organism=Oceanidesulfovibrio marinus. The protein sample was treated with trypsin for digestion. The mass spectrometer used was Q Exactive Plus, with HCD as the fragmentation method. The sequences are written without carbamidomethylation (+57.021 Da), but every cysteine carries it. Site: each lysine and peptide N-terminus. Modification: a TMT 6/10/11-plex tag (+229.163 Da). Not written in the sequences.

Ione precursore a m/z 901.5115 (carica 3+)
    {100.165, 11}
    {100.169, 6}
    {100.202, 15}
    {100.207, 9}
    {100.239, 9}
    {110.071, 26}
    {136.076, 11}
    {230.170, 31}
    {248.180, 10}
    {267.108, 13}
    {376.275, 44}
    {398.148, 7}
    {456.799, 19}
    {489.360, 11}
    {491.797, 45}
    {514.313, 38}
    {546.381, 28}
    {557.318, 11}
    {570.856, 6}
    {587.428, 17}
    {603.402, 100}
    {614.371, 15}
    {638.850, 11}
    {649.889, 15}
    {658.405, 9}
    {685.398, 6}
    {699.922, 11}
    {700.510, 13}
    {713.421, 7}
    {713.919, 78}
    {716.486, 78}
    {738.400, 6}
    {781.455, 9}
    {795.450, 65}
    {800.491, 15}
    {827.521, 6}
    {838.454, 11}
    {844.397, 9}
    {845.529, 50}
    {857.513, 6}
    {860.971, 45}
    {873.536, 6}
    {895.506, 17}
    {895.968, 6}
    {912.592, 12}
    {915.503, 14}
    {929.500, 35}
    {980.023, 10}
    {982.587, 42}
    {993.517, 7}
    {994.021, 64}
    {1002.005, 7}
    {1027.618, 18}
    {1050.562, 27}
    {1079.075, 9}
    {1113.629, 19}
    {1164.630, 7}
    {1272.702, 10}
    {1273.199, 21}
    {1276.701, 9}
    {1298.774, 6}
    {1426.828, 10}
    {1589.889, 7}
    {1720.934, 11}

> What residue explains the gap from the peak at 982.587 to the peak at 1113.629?
The distance between the peaks is 131.042, which fits the residue mass of methionine (M), 131.040.

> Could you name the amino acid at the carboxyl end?
K, that is, lysine.

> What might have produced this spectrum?
* KLPDDLSAQYMHEIGGLK	99%

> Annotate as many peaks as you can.
603.402  y4
716.486  y5
713.919  b9^2
795.450  b10^2
994.021  b13^2
845.529  y6
860.971  b11^2
491.797  y7^2
376.275  y1
982.587  y7
514.313  b5^2
929.500  b12^2
230.170  intact tag
546.381  y3
1050.562  b14^2
110.071  H immonium
1113.629  y8
456.799  b4^2
1027.618  b5
895.506  parent-H2O^3
587.428  b1
649.889  b8^2
614.371  b7^2
700.510  b2
267.108  internal HE
912.592  b4
136.076  Y immonium
489.360  y2
1720.934  b11
838.454  y13^2
557.318  y8^2
638.850  y9^2
1426.828  b9
1276.701  y9
1079.075  b15^2
1002.005  y16^2
1589.889  b10
398.148  internal MHE
570.856  b6^2
738.400  y11^2
827.521  y6-H2O
1298.774  b8
895.968  y14^2

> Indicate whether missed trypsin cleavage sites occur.
It contains 1, located after K1.

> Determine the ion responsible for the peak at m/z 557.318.
m/z 557.318 represents y8^2, namely the last 8 residues (MHEIGGLK), charge 2+.

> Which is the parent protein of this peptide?
Uncharacterized protein (DQK91_19975, A0A6P1ZBJ6), residues 80 to 97.

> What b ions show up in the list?
b1, b2, b4, b5, b6, b7, b8, b9, b10, b11, b12, b13, b14 and b15.